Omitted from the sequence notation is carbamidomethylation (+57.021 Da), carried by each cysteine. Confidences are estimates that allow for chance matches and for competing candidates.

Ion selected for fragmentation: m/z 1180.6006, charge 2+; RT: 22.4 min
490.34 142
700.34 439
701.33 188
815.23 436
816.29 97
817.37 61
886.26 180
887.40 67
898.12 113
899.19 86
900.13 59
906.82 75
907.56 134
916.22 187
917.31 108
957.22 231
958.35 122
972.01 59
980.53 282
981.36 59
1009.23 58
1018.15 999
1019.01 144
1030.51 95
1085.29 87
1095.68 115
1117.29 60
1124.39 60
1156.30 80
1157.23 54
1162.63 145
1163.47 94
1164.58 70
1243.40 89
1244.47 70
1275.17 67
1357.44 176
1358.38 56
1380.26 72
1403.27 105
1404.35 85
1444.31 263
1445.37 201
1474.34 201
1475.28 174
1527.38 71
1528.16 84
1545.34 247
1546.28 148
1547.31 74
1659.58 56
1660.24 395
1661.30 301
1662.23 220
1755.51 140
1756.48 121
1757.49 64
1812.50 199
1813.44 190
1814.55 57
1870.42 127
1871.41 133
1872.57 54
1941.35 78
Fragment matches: {"700.34": "y7", "815.23": "y8", "980.53": "y20²⁺", "1444.31": "y15", "1545.34": "b16", "957.22": "y10", "1445.37": "y15 M+1", "1474.34": "b15", "1812.50": "y19", "1813.44": "y19 M+1", "701.33": "y7 M+1", "916.22": "b9", "886.26": "y9", "1357.44": "y14", "1475.28": "b15 M+1", "1546.28": "b16 M+1", "1755.51": "y18", "958.35": "y10 M+1", "1756.48": "y18 M+1", "1095.68": "y22²⁺", "898.12": "b9-H2O", "917.31": "b9 M+1", "1403.27": "b14", "816.29": "y8 M+1", "1243.40": "y13", "1085.29": "y11", "1404.35": "b14 M+1", "1156.30": "y12", "906.82": "y19²⁺", "1527.38": "b16-H2O", "1244.47": "y13 M+1", "1275.17": "b13", "887.40": "y9 M+1", "1117.29": "b11", "1358.38": "y14 M+1", "1157.23": "y12 M+1"}
Plausible peptides:
1) VAMVFGPTLSNSAQAADPIAQGSK (near certain)
Mods: none
Elemental formula: C102H166N28O34S
Calculated monoisotopic mass: 2359.1842 Da
Bond coverage: 13 of 23
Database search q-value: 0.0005
From protein: Leucine-, isoleucine-, valine-, threonine-, and alanine-binding protein (braC_2, A0ABM9IHG9)
Residues: 98-121
Residues the ladder does not order: V1-A2, M3-V4, P7-L9, P18-K24

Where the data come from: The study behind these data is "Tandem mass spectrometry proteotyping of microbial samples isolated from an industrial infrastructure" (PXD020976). The digest was prepared with trypsin. For these measurements the instrument was LTQ Orbitrap. Low-resolution MS/MS; allow 0.5 m/z on fragment masses.